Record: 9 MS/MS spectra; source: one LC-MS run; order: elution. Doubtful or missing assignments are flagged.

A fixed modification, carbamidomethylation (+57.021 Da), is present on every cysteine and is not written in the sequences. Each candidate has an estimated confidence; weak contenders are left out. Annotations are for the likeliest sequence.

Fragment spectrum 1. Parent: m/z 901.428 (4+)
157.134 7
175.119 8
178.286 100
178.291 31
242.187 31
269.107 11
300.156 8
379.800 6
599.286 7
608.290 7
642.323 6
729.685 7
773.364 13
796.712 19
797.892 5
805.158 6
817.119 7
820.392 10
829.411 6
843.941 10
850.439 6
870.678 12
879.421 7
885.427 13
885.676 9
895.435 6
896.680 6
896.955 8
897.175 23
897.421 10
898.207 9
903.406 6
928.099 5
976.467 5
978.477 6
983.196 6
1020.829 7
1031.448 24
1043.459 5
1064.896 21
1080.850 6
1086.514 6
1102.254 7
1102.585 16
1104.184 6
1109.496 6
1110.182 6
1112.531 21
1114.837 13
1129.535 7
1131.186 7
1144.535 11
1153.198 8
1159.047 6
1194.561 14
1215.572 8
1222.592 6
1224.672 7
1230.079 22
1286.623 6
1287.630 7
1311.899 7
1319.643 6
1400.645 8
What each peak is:
| m/z | ion |
|---|---|
| 269.107 | b2 |
| 599.286 | y11-H2O^2 |
| 608.290 | y11^2 |
| 642.323 | y6 |
| 773.364 | y7 |
| 796.712 | b20^3 |
| 820.392 | b21^3 |
| 885.427 | prec-CH4SO^4 |
| 885.676 | prec-CH4SO^4 isotope |
| 897.175 | prec-NH3^4 |
| 897.421 | prec-NH3^4 isotope |
| 1031.448 | y9 |
| 1144.535 | y10 |
| 1159.047 | b19^2 |
| 1194.561 | b20^2 |
| 1215.572 | y11 |
| 1230.079 | b21^2 |
Proposed sequence: MHQFDKVEM[Oxidation]VQIVRPEDSMAALEEMTGHAEK (0.40); or MHQFDKVEMVQIVRPEDSM[Oxidation]AALEEMTGHAEK (0.15)
Positional isomers that this scan does not fully resolve.
Measured neutral mass: 3601.683 Da

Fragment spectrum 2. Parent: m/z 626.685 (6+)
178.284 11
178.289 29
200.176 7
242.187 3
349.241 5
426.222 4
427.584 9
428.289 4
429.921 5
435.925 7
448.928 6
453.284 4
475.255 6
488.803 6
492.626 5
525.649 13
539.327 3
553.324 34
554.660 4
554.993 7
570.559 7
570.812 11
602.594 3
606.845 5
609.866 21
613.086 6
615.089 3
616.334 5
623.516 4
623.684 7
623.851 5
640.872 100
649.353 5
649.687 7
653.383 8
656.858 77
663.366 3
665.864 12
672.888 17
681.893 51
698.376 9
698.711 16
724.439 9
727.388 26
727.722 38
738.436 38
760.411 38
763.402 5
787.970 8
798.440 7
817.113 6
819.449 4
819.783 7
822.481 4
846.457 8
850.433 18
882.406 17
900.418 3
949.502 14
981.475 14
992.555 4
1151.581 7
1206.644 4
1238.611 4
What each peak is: no assignments
Proposed sequence: unidentified
Measured neutral mass: 3754.066 Da

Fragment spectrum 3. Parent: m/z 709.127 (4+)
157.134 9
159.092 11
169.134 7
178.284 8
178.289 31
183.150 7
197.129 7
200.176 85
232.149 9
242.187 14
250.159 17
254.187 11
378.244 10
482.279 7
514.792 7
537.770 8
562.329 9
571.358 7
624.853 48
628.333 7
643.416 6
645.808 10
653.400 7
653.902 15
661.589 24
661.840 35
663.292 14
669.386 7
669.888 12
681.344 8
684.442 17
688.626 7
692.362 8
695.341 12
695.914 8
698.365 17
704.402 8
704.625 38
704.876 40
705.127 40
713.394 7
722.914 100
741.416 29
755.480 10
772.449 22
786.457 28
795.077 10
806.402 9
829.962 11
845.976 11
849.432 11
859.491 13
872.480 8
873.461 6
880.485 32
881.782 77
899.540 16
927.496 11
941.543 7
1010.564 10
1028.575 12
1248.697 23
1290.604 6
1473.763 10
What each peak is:
| m/z | ion |
|---|---|
| 159.092 | Imm-W |
| 242.187 | b2 |
| 482.279 | y13^3 |
| 537.770 | b9^2 |
| 624.853 | y11^2 |
| 628.333 | b6 |
| 645.808 | b11^2 |
| 695.341 | b12^2 |
| 698.365 | y18^3 |
| 704.625 | prec-H2O^4 |
| 704.876 | prec-NH3^4 |
| 705.127 | prec-NH3^4 isotope |
| 722.914 | y13^2 |
| 741.416 | b7 |
| 772.449 | y14^2 |
| 829.962 | y15^2 |
| 880.485 | y16^2 |
| 927.496 | b8 |
| 1248.697 | y11 |
| 1290.604 | b11 |
Proposed sequence: LKAEEGIWM[Oxidation]TDVPVPELGHNDLLIK (0.90)
Modified residues: oxidation on M9
Formula: C128H205N31O39S
Source protein: L-threonine 3-dehydrogenase (tdh, Q8XEJ1)
Measured neutral mass: 2832.479 Da
Order taken from the database: L1-K2, A3-G6, P13-V14, P15-K25

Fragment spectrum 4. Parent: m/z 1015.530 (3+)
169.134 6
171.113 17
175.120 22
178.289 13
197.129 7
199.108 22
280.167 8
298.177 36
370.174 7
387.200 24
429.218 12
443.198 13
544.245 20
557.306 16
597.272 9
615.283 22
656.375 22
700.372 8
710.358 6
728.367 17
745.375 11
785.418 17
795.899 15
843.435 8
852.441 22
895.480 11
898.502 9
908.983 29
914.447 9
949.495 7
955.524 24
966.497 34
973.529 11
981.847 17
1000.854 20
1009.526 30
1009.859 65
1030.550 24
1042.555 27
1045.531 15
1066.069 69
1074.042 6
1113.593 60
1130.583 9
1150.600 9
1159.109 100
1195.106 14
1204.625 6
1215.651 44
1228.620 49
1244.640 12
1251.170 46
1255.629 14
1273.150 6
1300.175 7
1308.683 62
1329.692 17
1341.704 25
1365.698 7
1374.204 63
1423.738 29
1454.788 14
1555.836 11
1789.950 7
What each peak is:
| m/z | ion |
|---|---|
| 169.134 | PV-CO internal |
| 171.113 | a2 |
| 175.120 | y1 |
| 197.129 | PV internal |
| 199.108 | b2 |
| 280.167 | b3-H2O |
| 298.177 | b3 |
| 370.174 | y3-NH3 |
| 387.200 | y3 |
| 429.218 | b4 |
| 443.198 | PVMD internal |
| 544.245 | b5 |
| 557.306 | y5 |
| 597.272 | b6-H2O |
| 615.283 | b6 |
| 656.375 | y6 |
| 700.372 | a7 |
| 710.358 | b7-H2O |
| 728.367 | b7 |
| 745.375 | b13^2 |
| 785.418 | y7 |
| 795.899 | b14^2 |
| 843.435 | b15-H2O^2 |
| 852.441 | b15^2 |
| 895.480 | y17^2 |
| 898.502 | y8 |
| 908.983 | b16^2 |
| 914.447 | b8 |
| 949.495 | y26^3 |
| 955.524 | y9 |
| 966.497 | b17^2 |
| 973.529 | y18^2 |
| 981.847 | y27^3 |
| 1009.526 | prec-H2O^3 |
| 1009.859 | prec-NH3^3 |
| 1030.550 | y19^2 |
| 1042.555 | y10 |
| 1045.531 | b19^2 |
| 1066.069 | y20^2 |
| 1074.042 | b20^2 |
| 1113.593 | y11 |
| 1130.583 | b21^2 |
| 1150.600 | y21-NH3^2 |
| 1159.109 | y21^2 |
| 1195.106 | b22^2 |
| 1215.651 | y22^2 |
| 1228.620 | y12 |
| 1244.640 | b23^2 |
| 1251.170 | y23^2 |
| 1255.629 | b11 |
| 1273.150 | b24^2 |
| 1300.175 | y24-NH3^2 |
| 1308.683 | y24^2 |
| 1329.692 | b25^2 |
| 1341.704 | y13 |
| 1365.698 | y25-NH3^2 |
| 1374.204 | y25^2 |
| 1423.738 | y26^2 |
| 1454.788 | y14 |
| 1555.836 | y15 |
| 1789.950 | y17 |
Proposed sequence: TPVMDALWANRPHTLIDASGLEVGLPDR (0.99)
Modified residues: none
Formula: C134H214N38O41S
Source protein: 2,3-bisphosphoglycerate-independent phosphoglycerate mutase (gpmI, Q8XDE9)
Measured neutral mass: 3043.568 Da
Order taken from the database: P12-H13, P26-D27

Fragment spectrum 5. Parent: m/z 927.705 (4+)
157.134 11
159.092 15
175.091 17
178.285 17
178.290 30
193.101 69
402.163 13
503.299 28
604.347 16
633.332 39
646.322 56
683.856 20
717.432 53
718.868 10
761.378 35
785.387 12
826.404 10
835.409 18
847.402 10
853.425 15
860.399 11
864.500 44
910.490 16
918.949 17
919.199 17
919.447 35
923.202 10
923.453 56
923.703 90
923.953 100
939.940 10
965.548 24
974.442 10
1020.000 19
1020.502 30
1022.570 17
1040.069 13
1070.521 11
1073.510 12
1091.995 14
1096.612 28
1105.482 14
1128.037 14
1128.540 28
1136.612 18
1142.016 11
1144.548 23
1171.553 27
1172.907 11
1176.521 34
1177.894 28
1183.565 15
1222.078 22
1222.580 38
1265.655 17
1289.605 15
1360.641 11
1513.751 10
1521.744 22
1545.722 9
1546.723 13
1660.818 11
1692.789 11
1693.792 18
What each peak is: no assignments
Proposed sequence: no peptide assigned
Measured neutral mass: 3706.791 Da

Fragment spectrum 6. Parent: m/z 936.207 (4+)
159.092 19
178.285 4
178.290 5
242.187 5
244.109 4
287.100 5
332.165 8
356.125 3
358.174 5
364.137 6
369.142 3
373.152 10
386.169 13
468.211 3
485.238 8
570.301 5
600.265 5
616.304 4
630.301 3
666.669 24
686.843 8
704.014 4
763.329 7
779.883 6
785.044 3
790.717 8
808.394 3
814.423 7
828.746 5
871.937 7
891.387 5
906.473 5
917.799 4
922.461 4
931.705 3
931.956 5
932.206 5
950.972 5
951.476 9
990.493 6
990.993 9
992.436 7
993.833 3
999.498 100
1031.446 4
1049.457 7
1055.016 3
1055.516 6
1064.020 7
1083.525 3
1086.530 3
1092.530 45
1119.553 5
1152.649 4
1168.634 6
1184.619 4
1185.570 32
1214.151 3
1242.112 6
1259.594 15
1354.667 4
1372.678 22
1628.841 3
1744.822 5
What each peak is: no assignments
Proposed sequence: no peptide assigned
Measured neutral mass: 3740.799 Da

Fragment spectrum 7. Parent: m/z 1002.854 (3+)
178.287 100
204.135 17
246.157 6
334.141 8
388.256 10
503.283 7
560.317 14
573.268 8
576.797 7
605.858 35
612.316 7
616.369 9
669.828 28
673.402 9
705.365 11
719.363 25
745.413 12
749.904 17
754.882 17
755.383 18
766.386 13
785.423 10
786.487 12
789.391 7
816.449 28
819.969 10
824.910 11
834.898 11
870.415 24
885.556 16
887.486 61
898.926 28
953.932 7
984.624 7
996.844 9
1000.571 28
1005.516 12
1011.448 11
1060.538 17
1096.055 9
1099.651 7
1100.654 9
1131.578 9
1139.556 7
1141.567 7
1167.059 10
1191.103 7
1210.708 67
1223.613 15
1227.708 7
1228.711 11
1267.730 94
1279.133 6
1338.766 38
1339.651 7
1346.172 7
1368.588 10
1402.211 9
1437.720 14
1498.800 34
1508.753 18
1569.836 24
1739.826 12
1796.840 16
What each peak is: no assignments
Proposed sequence: none found
Measured neutral mass: 3005.540 Da

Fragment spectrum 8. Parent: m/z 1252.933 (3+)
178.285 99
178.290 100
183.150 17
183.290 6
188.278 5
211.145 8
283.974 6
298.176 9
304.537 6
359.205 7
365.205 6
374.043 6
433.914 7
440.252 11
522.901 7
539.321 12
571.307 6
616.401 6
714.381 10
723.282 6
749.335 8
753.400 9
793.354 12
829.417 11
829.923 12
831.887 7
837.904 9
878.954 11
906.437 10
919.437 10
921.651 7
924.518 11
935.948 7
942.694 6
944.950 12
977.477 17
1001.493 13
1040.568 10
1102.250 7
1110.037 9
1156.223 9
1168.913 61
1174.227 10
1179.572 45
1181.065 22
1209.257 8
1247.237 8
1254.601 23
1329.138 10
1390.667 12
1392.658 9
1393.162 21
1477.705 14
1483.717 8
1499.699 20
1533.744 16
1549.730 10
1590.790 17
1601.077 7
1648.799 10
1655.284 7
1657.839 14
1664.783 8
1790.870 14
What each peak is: no assignments
Proposed sequence: unassigned
Measured neutral mass: 3755.777 Da

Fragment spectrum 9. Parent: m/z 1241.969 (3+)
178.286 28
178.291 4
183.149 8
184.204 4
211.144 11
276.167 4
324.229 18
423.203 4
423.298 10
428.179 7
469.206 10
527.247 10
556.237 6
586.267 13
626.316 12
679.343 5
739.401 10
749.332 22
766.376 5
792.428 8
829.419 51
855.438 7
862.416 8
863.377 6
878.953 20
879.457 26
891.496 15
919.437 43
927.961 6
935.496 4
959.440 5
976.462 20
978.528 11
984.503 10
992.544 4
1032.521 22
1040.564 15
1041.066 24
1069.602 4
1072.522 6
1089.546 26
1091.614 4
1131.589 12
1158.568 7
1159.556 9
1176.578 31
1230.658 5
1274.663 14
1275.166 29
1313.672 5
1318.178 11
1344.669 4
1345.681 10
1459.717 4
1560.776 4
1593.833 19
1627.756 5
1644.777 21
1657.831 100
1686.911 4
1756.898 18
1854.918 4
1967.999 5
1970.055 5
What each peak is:
| m/z | ion |
|---|---|
| 183.149 | PI-CO internal |
| 211.144 | PI internal |
| 276.167 | y2 |
| 324.229 | PII internal |
| 423.203 | y3 |
| 423.298 | PIIV internal |
| 428.179 | PSQD internal |
| 469.206 | PANGE internal |
| 527.247 | PSQDV internal |
| 586.267 | y4 |
| 626.316 | PSQDVV internal |
| 749.332 | b7 |
| 829.419 | y14^2 |
| 855.438 | y7-CH4SO |
| 862.416 | y6 |
| 863.377 | b8 |
| 878.953 | y15^2 |
| 879.457 | y15^2 isotope |
| 919.437 | y7 |
| 935.496 | y16^2 |
| 959.440 | b9-NH3 |
| 976.462 | b9 |
| 1032.521 | y8 |
| 1040.564 | y18^2 |
| 1041.066 | y18^2 isotope |
| 1072.522 | b10-NH3 |
| 1089.546 | b10 |
| 1131.589 | y9 |
| 1158.568 | b11-H2O |
| 1159.556 | b11-NH3 |
| 1176.578 | b11 |
| 1230.658 | y10 |
| 1274.663 | y23^2 |
| 1275.166 | y23^2 isotope |
| 1318.178 | y24^2 |
| 1344.669 | b13 |
| 1345.681 | y11 |
| 1560.776 | y13 |
| 1593.833 | y14-CH4SO |
| 1627.756 | b16-NH3 |
| 1644.777 | b16 |
| 1657.831 | y14 |
| 1756.898 | y15 |
| 1854.918 | b18 |
| 1967.999 | b19 |
Proposed sequence: ALMMSTNNILSPANGEPIIVPSQDVVLGLYYM[Oxidation]TR (0.99)
Modified residues: oxidation on M32
Formula: C164H267N41O51S3
Source protein: DNA-directed RNA polymerase subunit beta' (rpoC, P0A8T8)
Measured neutral mass: 3722.885 Da
Order taken from the database: A1-N7, P12-A13, N14-E16, P17-I18, S22-Q23, L29-Y30, T33-R34

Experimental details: Species: Escherichia coli. Whole-cell cross-linking of E. coli, RpoB pull-down, digestion, peptide size-exclusion chromatography fractionation; LC-MS/MS on Orbitrap Fusion Lumos. The sample: fraction: peptide SEC fraction 6. The proteins were cleaved with trypsin. How were the spectra acquired? On Orbitrap Fusion Lumos, using HCD.